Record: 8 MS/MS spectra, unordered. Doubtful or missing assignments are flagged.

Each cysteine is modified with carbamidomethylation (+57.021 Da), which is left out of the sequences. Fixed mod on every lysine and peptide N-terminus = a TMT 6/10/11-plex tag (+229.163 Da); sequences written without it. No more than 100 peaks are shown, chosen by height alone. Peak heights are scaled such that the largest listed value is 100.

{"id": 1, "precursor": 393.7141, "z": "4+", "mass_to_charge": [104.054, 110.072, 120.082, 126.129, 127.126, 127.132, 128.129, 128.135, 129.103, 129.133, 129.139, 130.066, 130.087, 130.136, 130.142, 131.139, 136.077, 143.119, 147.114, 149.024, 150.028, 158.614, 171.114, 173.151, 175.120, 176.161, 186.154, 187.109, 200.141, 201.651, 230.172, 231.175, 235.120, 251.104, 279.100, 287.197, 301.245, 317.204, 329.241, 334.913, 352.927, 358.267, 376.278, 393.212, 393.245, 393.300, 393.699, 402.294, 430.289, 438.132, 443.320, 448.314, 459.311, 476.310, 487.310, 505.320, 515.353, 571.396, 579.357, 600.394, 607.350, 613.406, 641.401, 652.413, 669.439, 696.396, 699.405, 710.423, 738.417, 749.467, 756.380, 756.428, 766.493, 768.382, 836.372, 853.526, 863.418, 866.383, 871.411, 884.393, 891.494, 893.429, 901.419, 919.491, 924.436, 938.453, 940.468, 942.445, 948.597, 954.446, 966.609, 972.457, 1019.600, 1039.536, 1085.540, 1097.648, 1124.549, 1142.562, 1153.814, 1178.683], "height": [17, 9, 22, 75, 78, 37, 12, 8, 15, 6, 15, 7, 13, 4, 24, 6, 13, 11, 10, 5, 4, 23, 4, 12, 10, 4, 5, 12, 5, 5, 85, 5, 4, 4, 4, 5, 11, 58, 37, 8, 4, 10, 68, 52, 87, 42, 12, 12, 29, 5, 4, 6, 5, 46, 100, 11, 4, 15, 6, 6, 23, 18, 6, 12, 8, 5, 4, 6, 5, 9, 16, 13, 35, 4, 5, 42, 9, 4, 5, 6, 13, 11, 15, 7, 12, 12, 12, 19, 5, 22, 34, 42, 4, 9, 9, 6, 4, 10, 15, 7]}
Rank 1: SLGIADGSVEK plus a calcium ion in place of two protons (+37.947 Da), site not determined
Conf.: highly likely
Fragment ions: 126.129 [tag reporter]; 127.126 [tag reporter]; 127.132 [tag reporter]; 128.129 [tag reporter]; 128.135 [tag reporter]; 129.133 [tag reporter]; 129.139 [tag reporter]; 130.136 [tag reporter]; 130.142 [tag reporter]; 131.139 [tag reporter]; 230.172 [intact tag]; 231.175 [intact tag isotope]; 317.204 [b1+]; 358.267 [y1-H2O+]; 376.278 [y1+]; 402.294 [a2+]; 430.289 [b2+]; 459.311 [a3+]; 487.310 [b3+]; 505.320 [y2+]; 600.394 [b4+]; 863.418 [b7-H2O+]; 884.393 [y6-NH3+]; 901.419 [y6+]; 954.446 [y7-H2O+]; 972.457 [y7+]; 1085.540 [y8+]; 1124.549 [y9-H2O+]; 1142.562 [y9+]

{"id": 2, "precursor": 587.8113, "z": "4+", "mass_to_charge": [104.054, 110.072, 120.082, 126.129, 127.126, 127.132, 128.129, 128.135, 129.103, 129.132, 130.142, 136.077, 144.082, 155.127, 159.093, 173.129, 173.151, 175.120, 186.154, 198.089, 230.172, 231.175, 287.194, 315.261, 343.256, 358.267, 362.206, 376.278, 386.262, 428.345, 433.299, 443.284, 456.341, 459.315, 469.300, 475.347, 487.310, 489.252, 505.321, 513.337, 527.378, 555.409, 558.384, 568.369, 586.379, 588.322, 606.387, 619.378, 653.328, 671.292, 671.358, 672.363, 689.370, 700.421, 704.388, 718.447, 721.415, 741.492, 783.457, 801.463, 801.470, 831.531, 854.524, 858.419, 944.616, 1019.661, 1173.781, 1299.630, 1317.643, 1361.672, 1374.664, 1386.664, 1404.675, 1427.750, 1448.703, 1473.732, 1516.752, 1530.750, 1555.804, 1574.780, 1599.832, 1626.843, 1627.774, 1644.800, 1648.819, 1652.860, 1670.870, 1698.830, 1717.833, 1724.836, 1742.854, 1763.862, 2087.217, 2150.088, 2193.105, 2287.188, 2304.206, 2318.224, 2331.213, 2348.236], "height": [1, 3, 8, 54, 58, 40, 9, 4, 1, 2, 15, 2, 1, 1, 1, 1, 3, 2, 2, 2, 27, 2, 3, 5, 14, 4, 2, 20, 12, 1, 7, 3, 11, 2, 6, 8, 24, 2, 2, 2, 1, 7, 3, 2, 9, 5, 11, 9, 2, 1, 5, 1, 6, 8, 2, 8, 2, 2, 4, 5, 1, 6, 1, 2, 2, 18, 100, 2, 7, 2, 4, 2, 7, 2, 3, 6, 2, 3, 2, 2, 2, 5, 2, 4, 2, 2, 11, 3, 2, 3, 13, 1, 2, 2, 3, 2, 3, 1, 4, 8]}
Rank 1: not identified

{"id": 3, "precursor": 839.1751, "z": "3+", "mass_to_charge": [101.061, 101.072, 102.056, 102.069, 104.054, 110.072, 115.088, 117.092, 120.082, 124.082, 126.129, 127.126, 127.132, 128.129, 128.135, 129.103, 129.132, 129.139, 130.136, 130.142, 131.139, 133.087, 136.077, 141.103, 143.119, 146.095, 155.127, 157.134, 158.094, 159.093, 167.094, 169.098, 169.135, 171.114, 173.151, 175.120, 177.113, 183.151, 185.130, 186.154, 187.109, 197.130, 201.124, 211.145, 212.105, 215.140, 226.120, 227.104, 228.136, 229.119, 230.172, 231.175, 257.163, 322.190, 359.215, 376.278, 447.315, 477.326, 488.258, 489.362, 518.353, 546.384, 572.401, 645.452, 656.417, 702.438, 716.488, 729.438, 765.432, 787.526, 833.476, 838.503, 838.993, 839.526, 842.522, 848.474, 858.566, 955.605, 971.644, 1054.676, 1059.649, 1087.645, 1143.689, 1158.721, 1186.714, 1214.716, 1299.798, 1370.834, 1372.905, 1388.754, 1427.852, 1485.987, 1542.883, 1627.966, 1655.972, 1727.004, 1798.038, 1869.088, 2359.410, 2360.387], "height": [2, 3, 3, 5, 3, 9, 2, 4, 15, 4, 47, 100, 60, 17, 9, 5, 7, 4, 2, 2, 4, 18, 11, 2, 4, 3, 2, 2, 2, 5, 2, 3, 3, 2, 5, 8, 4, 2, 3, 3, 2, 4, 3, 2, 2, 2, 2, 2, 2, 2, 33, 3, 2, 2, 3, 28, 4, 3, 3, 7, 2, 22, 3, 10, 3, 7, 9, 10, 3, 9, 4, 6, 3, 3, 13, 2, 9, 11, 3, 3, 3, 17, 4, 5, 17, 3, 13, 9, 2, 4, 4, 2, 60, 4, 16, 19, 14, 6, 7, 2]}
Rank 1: EEIKEVLAGDIAAAVGLK as its M+2 isotope
Conf.: almost certain
Fragment ions: 102.056 [immonium E]; 126.129 [tag reporter]; 127.126 [tag reporter]; 127.132 [tag reporter]; 128.129 [tag reporter]; 128.135 [tag reporter]; 129.132 [tag reporter]; 129.139 [tag reporter]; 130.136 [tag reporter]; 130.142 [tag reporter]; 131.139 [tag reporter]; 143.119 [int. AV-CO]; 157.134 [int. LA-CO]; 171.114 [int. AV]; 185.130 [int. LA]; 201.124 [int. EV-CO]; 228.136 [int. AVG]; 229.119 [int. EV]; 230.172 [intact tag]; 231.175 [intact tag isotope]; 359.215 [b1+]; 376.278 [y1+]; 488.258 [b2+]; 489.362 [y2+]; 546.384 [y3+]; 645.452 [y4+]; 716.488 [y5+]; 729.438 [int. EIKE]; 787.526 [y6+]; 858.566 [y7+]; 971.644 [y8+]; 1059.649 [a5+]; 1087.645 [b5+]; 1143.689 [y10+]; 1158.721 [a6+]; 1186.714 [b6+]; 1299.798 [b7+]; 1370.834 [b8+]; 1427.852 [b9+]; 1542.883 [b10+]; 1627.966 [a11+]; 1655.972 [b11+]; 1727.004 [b12+]; 1798.038 [b13+]; 1869.088 [b14+]

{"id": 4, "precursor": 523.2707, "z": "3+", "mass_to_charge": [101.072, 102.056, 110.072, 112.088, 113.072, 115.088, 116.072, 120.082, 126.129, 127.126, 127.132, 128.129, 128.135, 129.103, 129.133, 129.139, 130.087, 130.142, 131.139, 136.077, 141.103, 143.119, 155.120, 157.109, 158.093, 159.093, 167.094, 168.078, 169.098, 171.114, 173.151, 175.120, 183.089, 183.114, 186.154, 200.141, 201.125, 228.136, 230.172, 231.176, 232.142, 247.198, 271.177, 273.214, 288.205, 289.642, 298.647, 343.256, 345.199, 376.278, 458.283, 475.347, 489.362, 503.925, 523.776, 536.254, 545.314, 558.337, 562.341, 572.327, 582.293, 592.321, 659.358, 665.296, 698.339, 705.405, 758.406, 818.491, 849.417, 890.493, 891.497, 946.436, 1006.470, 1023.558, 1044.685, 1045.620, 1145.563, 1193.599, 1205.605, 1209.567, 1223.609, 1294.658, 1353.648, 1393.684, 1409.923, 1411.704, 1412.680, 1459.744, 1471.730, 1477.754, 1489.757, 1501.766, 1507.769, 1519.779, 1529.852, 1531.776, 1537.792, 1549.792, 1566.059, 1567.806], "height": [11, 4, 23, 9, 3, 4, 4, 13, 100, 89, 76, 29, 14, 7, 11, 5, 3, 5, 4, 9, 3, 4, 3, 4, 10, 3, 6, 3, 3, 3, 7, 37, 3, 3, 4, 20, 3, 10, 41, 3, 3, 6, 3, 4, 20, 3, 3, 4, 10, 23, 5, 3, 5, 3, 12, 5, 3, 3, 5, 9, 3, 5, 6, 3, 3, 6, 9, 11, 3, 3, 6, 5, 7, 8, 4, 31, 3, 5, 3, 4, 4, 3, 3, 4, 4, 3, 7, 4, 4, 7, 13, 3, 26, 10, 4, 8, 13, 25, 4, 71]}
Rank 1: DISNLAEAQLAR with a calcium ion in place of two protons (+37.947 Da) (unlocalised)
Conf.: less likely
Fragment ions: 101.072 [immonium Q]; 112.088 [immonium R-NH3]; 126.129 [tag reporter]; 127.126 [tag reporter]; 127.132 [tag reporter]; 128.129 [tag reporter]; 128.135 [tag reporter]; 129.133 [tag reporter]; 129.139 [tag reporter]; 130.142 [tag reporter]; 131.139 [tag reporter]; 157.109 [y1-H2O+]; 158.093 [y1-NH3+]; 175.120 [y1+]; 230.172 [intact tag]; 231.176 [intact tag isotope]; 345.199 [b1+]; 458.283 [b2+]; 545.314 [b3+]; 558.337 [y5+]; 659.358 [b4+]; 1006.470 [y9-NH3+]; 1205.605 [y11-H2O+]; 1209.567 [b9+]; 1223.609 [y11+]; 1393.684 [b11+]; 1567.806 [parent+]

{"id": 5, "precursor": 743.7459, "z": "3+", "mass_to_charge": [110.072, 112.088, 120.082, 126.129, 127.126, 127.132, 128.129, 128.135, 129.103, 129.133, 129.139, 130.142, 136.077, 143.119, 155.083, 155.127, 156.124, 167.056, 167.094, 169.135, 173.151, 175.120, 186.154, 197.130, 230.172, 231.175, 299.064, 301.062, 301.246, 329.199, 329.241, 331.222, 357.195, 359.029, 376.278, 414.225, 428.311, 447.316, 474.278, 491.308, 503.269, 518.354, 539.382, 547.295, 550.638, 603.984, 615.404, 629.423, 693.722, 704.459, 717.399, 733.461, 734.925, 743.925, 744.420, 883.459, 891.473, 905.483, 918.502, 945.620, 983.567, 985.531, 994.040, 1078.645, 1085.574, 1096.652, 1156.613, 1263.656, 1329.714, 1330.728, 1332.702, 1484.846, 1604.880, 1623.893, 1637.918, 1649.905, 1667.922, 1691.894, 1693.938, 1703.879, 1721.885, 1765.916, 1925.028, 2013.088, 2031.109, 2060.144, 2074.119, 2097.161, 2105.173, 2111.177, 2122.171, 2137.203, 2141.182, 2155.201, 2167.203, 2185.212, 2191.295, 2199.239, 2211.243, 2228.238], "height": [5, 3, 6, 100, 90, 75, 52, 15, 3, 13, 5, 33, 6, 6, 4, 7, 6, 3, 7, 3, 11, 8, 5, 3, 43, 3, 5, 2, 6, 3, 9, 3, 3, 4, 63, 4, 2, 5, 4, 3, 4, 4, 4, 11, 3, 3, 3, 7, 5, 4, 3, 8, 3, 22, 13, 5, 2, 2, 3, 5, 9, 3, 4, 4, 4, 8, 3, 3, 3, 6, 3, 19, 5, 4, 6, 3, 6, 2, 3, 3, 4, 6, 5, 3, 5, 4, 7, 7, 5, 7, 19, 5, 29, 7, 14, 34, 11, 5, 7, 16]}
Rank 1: TTDVTGSIELPKDK and a calcium ion in place of two protons (+37.947 Da), position not fixed by the fragments
Conf.: highly likely
Fragment ions: 126.129 [tag reporter]; 127.126 [tag reporter]; 127.132 [tag reporter]; 128.129 [tag reporter]; 128.135 [tag reporter]; 129.133 [tag reporter]; 129.139 [tag reporter]; 130.142 [tag reporter]; 230.172 [intact tag]; 231.175 [intact tag isotope]; 331.222 [b1+]; 376.278 [y1+]; 547.295 [b3+]; 891.473 [b7+]; 983.567 [y4+]; 1078.645 [y5-H2O+]; 1096.652 [y5+]

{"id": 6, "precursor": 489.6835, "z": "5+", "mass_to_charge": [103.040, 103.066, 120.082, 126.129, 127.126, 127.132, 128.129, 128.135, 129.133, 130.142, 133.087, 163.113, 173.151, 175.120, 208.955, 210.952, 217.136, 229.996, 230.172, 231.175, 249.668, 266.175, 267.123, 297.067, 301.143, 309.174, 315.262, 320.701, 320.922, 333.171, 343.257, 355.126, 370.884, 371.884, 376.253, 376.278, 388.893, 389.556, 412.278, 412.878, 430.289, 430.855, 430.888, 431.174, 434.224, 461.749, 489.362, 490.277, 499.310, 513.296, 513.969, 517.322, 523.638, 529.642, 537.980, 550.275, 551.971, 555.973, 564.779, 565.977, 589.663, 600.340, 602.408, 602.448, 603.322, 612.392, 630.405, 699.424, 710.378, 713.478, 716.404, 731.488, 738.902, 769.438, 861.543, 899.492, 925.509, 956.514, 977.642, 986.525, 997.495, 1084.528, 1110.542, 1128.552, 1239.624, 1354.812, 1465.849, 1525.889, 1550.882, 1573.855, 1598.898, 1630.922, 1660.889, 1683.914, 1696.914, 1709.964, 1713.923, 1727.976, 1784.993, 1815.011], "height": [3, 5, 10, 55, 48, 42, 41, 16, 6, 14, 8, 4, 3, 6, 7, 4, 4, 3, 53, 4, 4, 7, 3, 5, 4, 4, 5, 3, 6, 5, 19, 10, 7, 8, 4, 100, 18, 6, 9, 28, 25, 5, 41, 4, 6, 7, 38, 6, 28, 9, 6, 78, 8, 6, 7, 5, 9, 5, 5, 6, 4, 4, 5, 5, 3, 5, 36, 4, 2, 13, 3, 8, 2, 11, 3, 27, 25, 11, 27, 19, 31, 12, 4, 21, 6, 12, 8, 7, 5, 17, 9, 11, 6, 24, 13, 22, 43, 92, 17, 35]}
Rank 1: LSSLSPFELKDELIK with a calcium ion in place of two protons (+37.947 Da); the site is not settled
Conf.: highly likely
Fragment ions: 120.082 [immonium F]; 126.129 [tag reporter]; 127.126 [tag reporter]; 127.132 [tag reporter]; 128.129 [tag reporter]; 128.135 [tag reporter]; 129.133 [tag reporter]; 130.142 [tag reporter]; 230.172 [intact tag]; 231.175 [intact tag isotope]; 315.262 [a1+]; 343.257 [b1+]; 376.278 [y1+]; 412.278 [b2-H2O+]; 430.289 [b2+]; 499.310 [b3-H2O+]; 517.322 [b3+]; 602.408 [a4+]; 602.448 [y3+]; 612.392 [b4-H2O+]; 630.405 [b4+]; 699.424 [b5-H2O+]; 713.478 [y4-H2O+]; 731.488 [y4+]; 899.492 [y11-NH3++]; 997.495 [int. PFE[Cation:Ca]LKD]; 1110.542 [b8-H2O+]; 1128.552 [b8+]; 1465.849 [y8-H2O+]; 1598.898 [b10+]; 1630.922 [y9+]; 1709.964 [y10-H2O+]; 1713.923 [b11+]; 1727.976 [y10+]; 1815.011 [y11+]

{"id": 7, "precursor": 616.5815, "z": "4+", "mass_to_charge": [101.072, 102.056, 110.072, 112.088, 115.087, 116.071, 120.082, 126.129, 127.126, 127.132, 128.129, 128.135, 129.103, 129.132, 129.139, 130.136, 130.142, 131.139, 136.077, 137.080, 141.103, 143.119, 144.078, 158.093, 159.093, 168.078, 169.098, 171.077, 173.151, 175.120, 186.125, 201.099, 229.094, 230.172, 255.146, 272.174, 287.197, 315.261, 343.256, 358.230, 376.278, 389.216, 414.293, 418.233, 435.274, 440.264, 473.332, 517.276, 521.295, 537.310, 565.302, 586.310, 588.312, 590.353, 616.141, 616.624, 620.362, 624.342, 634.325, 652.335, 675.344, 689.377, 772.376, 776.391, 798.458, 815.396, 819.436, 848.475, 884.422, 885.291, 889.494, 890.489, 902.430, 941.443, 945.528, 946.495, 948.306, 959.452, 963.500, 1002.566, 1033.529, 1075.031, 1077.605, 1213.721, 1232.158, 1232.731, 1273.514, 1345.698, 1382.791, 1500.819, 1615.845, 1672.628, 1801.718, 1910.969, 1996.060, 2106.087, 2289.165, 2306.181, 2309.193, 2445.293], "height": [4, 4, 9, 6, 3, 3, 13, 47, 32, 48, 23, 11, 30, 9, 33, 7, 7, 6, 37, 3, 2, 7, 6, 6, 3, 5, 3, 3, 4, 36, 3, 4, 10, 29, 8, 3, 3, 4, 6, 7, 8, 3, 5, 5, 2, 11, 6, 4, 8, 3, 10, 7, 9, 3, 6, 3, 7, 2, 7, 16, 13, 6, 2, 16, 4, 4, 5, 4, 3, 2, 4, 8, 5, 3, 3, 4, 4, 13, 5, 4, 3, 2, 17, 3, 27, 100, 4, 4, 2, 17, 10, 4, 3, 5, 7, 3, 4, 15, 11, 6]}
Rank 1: no confident match

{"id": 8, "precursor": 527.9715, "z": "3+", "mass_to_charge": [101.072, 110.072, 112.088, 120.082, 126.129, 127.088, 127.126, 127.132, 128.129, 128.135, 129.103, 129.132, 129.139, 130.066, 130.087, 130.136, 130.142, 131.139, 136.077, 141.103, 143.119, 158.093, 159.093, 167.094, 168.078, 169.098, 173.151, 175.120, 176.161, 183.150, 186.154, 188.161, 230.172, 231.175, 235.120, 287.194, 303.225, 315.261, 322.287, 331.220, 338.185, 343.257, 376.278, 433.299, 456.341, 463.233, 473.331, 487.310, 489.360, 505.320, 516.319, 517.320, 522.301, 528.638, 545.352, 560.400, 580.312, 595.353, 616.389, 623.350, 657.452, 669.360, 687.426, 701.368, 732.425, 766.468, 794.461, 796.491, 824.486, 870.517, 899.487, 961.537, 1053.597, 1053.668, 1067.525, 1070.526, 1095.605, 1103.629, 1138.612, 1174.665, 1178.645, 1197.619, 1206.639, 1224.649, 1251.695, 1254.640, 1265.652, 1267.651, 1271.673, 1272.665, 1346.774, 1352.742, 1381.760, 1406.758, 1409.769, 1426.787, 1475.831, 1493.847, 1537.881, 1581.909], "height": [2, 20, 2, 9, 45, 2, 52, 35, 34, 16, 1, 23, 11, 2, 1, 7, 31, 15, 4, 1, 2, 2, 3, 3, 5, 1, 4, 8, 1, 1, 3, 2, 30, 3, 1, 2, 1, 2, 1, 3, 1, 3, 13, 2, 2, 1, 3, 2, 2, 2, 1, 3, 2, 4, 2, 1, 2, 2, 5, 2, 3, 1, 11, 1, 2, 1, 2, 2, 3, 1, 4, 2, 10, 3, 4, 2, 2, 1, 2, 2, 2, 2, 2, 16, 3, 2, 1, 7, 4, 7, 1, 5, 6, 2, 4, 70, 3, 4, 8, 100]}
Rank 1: no peptide assigned

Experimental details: Sample from Cupriavidus necator H16. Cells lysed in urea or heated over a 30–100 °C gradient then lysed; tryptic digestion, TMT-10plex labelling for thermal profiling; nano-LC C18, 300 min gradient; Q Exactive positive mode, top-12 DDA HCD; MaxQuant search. The proteins were cleaved with trypsin. Instrument of acquisition: Q Exactive. Fragment peaks have been charge-reduced to 1+ wherever their charge could be determined.